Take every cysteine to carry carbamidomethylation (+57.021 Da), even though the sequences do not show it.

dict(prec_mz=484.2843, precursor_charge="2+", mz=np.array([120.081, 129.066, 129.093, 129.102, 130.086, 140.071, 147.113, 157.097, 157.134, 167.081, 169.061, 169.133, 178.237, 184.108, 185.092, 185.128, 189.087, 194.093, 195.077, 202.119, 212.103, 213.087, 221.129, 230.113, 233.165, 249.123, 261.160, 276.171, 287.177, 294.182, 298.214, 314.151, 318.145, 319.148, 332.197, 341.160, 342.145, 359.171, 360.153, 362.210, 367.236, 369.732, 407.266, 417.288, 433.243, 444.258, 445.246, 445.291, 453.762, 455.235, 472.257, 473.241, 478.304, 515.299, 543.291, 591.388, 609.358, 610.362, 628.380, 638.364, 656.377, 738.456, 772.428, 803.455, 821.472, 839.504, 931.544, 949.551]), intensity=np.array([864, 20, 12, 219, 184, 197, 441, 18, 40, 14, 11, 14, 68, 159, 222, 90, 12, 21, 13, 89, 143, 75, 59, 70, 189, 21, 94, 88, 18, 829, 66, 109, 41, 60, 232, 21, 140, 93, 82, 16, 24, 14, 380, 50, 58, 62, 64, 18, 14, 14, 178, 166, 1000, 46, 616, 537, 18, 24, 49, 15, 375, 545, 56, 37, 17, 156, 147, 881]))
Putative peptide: QTFLALFK - confident, 99%
Modifications: none | Elemental formula: C48H74N10O11 | Calculated mass: 966.5539 Da | Mass error: +0.2 ppm | Intensity explained: 75% | Bond coverage: 7 of 7 | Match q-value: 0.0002 | Precursor neutral mass: 966.554 Da | Order taken from the database: none
Annotation:
* 478.304 = y4+
* 120.081 = Imm-F
* 294.182 = y2+
* 543.291 = b5-H2O+
* 738.456 = y6+
* 591.388 = y5+
* 147.113 = y1+
* 407.266 = y3+
* 656.377 = b6-H2O+
* 332.197 = internal FLA
* 129.102 = y1-H2O+
* 233.165 = internal FL-CO
* 130.086 = y1-NH3+
* 472.257 = b4-H2O+
* 473.241 = b4-NH3+
* 839.504 = y7+
* 212.103 = b2-H2O+
* 261.160 = internal FL
* 359.171 = b3-H2O+
* 185.128 = internal LA
* 202.119 = a2+
* 276.171 = y2-H2O+
* 360.153 = b3-NH3+
* 213.087 = b2-NH3+
* 230.113 = b2+
* 298.214 = internal LAL
* 221.129 = internal TF-CO
* 433.243 = internal TFLA
* 157.134 = internal LA-CO
* 249.123 = internal TF
* 362.210 = internal TFL
* 369.732 = y6++

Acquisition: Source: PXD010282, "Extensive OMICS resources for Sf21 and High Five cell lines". The study covers Spodoptera frugiperda and Trichoplusia ni. Experimental condition: strain: High Five; material: cells; extract: tryptic peptides, high pH reversed-phase prefractionated; method: MaxQuant Andromeda peak list, HCD FTMS. The protease used was trypsin. Fragment peaks have been charge-reduced to 1+ wherever their charge could be determined.